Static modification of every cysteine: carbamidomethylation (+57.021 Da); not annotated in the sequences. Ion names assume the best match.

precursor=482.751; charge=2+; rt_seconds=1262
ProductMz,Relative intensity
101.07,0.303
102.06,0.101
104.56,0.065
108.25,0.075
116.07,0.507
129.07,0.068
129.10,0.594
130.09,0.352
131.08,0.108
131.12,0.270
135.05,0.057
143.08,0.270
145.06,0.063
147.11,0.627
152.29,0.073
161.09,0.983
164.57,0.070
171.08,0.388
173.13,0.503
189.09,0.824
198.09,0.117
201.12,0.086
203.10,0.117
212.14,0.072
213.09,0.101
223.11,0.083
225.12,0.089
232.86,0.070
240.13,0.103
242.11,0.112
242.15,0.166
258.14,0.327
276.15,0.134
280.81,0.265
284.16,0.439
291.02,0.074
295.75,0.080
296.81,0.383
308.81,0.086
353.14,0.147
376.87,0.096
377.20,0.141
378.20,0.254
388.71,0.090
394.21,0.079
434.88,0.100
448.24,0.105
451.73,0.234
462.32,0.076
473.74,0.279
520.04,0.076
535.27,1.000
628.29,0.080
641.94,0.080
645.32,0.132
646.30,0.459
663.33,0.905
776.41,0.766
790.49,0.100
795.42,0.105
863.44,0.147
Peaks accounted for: 101.07 is immonium Q; 102.06 is immonium E; 129.10 is y1-H2O; 130.09 is y1-NH3; 147.11 is y1; 161.09 is a2; 171.08 is b2-H2O; 173.13 is int SL-CO; 189.09 is b2; 201.12 is int SL; 242.15 is int LQ; 258.14 is y2-H2O; 276.15 is y2; 284.16 is b3-H2O; 377.20 is y3; 388.71 is y7++; 448.24 is y4; 473.74 is p-H2O++; 535.27 is y5; 645.32 is y6-H2O; 646.30 is y6-NH3; 663.33 is y6; 776.41 is y7; 863.44 is y8
Best match: TSLQSATEK (confident, 99%)
Intensity explained: 67%
Bond coverage: 8 of 8
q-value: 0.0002
Neutral mass: 963.487 Da
Order not shown by the fragments: none

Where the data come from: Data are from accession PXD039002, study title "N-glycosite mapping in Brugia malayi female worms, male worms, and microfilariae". The sample was prepared from Brugia malayi. Sample details: material: whole worms; time: adult female; treatment: PNGase F deglycosylation in 18O water; extract: total tryptic peptides (no enrichment). Protein digestion was performed with trypsin. Recorded with HCD fragmentation (instrument: Q Exactive).